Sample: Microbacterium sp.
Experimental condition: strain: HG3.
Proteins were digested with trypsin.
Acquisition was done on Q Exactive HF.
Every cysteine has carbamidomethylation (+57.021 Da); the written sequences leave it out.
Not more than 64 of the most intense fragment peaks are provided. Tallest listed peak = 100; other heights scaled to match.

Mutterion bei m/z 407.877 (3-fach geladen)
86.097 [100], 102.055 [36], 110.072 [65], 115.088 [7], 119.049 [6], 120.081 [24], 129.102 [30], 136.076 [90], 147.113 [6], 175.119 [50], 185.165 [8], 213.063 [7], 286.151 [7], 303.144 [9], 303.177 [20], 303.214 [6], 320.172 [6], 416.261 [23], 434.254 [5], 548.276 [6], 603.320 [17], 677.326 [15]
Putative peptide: YRIDEELQR
Confidence in the match: confident, 99%
Modified residues: none
Monoisotopic mass: 1220.6149 Da
Intensity explained: 66%
Neutral mass: 1220.609 Da
Stretches of unproven order: Y1-R2, I3-E5
Explained peaks: immonium L/I at 86.097 | immonium E at 102.055 | immonium Y at 136.076 | y1 at 175.119 | y2-NH3 at 286.151 | b2-NH3 at 303.144 | y2 at 303.177 | b2 at 320.172 | y3 at 416.261 | b5 at 677.326